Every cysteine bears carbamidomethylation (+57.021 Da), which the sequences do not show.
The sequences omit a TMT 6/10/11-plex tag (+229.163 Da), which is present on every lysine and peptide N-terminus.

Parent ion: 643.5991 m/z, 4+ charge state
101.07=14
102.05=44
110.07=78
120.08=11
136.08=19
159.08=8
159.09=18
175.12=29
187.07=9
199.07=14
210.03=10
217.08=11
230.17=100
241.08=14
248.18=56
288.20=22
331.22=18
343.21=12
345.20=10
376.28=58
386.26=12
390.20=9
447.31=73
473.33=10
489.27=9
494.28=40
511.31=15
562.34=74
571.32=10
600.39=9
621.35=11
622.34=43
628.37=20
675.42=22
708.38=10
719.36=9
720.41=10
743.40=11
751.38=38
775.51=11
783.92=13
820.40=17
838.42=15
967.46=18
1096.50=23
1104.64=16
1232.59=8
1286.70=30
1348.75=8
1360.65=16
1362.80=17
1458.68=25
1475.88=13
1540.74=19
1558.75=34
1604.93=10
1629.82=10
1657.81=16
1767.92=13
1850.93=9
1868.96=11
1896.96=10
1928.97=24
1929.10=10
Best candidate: TYQESEEIKSNELDAK - 0.99
Mods: only the fixed ones
Theoretical neutral mass: 2570.3684 Da
Bond coverage: 14 of 15
From protein: Coiled-coil domain-containing protein 186 (CCDC186, Q7Z3E2)
Residues: 440-455
Protein's organism: Homo sapiens
Residues the ladder does not order: S10-N11
Annotation:
101.07  imm(Q)
102.05  imm(E)
136.08  imm(Y)
230.17  whole tag
331.22  b1
376.28  y1
447.31  y2
494.28  b2
562.34  y3
600.39  internal EIK
622.34  b3
675.42  y4
751.38  b4
783.92  b9^2
820.40  b5-H2O
838.42  b5
967.46  b6
1096.50  b7
1362.80  y8
1475.88  y9
1604.93  y10
1767.92  b11
1868.96  a12
1896.96  b12

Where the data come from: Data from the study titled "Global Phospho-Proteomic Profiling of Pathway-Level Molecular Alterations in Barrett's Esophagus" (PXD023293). Origin (species): Homo sapiens. Experimental condition: material: esophageal biopsy; multiplexed: Barrett's esophagus, paired adjacent normal and non-Barrett's control biopsies. Enzyme: trypsin. Run on Q Exactive HF-X. The software merged each recognised isotope cluster into one peak at charge 1.